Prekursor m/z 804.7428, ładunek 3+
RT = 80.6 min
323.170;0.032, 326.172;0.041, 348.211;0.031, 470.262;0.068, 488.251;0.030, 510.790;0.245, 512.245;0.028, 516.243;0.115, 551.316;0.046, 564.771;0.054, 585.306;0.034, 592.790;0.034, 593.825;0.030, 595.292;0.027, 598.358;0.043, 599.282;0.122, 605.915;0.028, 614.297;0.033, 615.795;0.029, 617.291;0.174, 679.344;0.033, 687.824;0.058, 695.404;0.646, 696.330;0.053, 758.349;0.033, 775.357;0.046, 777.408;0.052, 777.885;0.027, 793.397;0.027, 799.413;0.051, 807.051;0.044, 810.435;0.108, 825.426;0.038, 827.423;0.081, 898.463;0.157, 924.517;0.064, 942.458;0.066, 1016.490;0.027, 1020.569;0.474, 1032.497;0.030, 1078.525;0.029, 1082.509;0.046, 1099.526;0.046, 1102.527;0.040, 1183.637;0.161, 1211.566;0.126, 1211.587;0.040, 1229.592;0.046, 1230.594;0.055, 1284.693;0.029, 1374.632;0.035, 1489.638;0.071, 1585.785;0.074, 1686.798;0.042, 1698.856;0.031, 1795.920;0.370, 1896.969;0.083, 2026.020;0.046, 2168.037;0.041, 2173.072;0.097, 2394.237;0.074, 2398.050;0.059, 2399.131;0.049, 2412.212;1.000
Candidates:
1. [Gln->pyro-Glu]-QKFETPLDWTYPLDPKPEPK 99%
Modifications: cyclisation to pyroglutamate on the N-terminus; Error: +0.7 ppm; Explained intensity: 80%; Measured neutral mass: 2411.207 Da; Residues the ladder does not order: Q1-K2, P12-L13, P17-K20
Peak assignments: {"internal PLD": 326.172, "y6 2+": 348.211, "y4": 470.262, "a4": 488.251, "y9 2+": 510.790, "internal PLDW": 512.245, "b4": 516.243, "internal PLDPK": 551.316, "b9 2+": 564.771, "y5": 598.358, "b5-H2O": 599.282, "b5": 617.291, "b11-H2O 2+": 687.824, "y6": 695.404, "b6-H2O": 696.330, "y13 2+": 793.397, "y7": 810.435, "b7": 827.423, "y15 2+": 898.463, "b8": 942.458, "y9": 1020.569, "y18-NH3 2+": 1078.525, "y10": 1183.637, "b10-H2O": 1211.566, "b10": 1229.592, "b10 13C": 1230.594, "y11": 1284.693, "b11-H2O": 1374.632, "y13": 1585.785, "y14": 1698.856, "y15": 1795.920, "y16": 1896.969, "y17": 2026.020, "y18": 2173.072, "p": 2412.212}

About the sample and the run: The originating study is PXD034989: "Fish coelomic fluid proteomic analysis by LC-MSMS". The protein sample was treated with trypsin for digestion. The data come from timsTOF Pro.